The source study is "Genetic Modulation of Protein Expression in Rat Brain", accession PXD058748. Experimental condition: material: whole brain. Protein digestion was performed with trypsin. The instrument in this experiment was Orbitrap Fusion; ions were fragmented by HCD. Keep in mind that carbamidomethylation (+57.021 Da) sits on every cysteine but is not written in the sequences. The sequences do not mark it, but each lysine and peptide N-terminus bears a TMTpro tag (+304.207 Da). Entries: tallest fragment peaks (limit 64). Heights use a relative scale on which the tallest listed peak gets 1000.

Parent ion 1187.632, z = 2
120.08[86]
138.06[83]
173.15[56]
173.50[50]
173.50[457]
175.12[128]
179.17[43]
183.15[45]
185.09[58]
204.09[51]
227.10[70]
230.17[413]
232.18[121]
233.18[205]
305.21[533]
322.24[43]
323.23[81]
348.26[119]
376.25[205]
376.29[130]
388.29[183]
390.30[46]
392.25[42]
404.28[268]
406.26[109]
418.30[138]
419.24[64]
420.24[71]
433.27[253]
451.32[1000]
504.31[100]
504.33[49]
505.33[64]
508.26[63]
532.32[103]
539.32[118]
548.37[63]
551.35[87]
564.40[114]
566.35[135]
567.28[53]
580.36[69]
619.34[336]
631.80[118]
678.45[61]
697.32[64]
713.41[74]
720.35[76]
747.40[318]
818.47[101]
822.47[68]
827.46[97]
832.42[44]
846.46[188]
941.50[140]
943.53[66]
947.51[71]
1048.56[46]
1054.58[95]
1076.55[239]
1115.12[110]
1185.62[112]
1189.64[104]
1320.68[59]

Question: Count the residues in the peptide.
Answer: 15 residues in total.

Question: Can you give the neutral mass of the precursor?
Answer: The value is 2373.249 Da, the product of (m/z − 1.00728) and 2.

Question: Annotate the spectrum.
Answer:
451.32  y1
305.21  intact tag
619.34  b3
747.40  b4
433.27  b1
1076.55  b7
846.46  b5
941.50  y5
566.35  y2
1185.62  y7
1189.64  b8
818.47  a5
504.31  b2
827.46  y4
1054.58  y6
120.08  imm. F
713.41  y3
947.51  b6
1320.68  b9
1048.56  a7

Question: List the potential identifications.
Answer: QADQVTEIMLNNFDK
Confidence: high, 99%

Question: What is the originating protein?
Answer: Vesicle-associated membrane protein 5 (Vamp5, Q9Z2J5), residues 12 to 26.

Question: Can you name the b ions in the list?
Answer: b1, b2, b3, b4, b5, b6, b7, b8 and b9.

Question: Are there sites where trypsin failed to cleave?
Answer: Zero.

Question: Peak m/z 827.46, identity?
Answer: m/z 827.46 represents y4, namely the last 4 residues (NFDK), charge 1+.